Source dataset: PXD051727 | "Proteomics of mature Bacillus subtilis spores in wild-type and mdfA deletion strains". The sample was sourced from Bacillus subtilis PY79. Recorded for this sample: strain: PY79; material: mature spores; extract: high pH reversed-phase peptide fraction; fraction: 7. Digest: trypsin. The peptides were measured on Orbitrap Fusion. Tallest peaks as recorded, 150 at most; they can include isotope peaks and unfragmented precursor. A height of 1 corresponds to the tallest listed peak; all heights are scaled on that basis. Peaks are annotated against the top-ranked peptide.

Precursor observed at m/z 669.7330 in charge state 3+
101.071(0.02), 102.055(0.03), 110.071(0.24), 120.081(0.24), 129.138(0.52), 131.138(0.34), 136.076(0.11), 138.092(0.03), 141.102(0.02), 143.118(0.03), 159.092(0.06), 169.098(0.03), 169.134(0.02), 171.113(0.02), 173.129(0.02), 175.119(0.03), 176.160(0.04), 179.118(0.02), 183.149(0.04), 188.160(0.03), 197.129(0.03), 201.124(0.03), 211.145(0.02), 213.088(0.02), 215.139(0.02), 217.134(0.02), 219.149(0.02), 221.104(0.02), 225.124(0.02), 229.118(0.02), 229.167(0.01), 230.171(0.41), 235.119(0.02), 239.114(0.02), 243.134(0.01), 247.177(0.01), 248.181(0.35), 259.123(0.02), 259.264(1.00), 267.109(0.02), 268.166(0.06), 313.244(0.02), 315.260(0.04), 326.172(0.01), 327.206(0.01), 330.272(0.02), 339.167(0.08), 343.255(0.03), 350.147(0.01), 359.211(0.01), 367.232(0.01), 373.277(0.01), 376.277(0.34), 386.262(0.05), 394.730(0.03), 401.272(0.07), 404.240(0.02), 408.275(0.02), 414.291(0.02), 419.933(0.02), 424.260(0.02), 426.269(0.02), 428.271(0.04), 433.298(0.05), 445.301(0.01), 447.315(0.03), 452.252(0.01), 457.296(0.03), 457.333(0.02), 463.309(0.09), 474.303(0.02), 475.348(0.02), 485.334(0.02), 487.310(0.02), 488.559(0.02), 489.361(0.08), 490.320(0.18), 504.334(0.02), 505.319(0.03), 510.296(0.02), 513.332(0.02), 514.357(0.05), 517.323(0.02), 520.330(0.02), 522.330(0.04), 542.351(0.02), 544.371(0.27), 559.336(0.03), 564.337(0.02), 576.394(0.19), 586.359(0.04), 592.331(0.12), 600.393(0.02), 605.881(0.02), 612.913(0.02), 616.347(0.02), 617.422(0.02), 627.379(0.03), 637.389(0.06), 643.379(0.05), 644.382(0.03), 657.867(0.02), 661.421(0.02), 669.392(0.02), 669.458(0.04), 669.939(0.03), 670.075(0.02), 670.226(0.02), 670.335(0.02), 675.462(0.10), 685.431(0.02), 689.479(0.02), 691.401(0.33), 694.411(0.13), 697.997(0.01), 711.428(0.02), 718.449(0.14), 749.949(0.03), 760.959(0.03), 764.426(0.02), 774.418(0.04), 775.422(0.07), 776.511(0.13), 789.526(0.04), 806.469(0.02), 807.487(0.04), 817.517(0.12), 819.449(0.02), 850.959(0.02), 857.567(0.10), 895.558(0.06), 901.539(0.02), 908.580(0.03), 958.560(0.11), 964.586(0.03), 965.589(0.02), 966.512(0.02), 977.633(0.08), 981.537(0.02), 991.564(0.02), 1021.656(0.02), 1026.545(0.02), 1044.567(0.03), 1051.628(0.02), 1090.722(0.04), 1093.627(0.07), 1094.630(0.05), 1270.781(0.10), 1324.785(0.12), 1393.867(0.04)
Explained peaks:
376.277 → y1 +K(+229.16)
433.298 → y2 +G
490.320 → y3 +G
637.389 → y4 +F
694.411 → y5 +G
592.331 → b4
691.401 → b5 +V
901.539 → b7 +PI
958.560 → b8 +G
564.337 → a4
268.166 → internal PIG
367.232 → internal VPIG
510.296 → internal PIGLE
102.055 → immonium E
120.081 → immonium F
230.171 → intact tag
129.138 → reporter ion
131.138 → reporter ion
Interpretation: (+229.16)-ASGFVPIGLELGFGGK(+229.16)
Reliability: 90%
Close rivals: n/a
Elemental formula: C89[13C]8H153N19[15N]2O24; Calculated monoisotopic mass: 2006.1606 Da; Error: +8.2 ppm; Share of listed intensity explained: 32%; Protein match: ATP-dependent helicase/deoxyribonuclease subunit B (addB, P23477); Protein positions: 906-921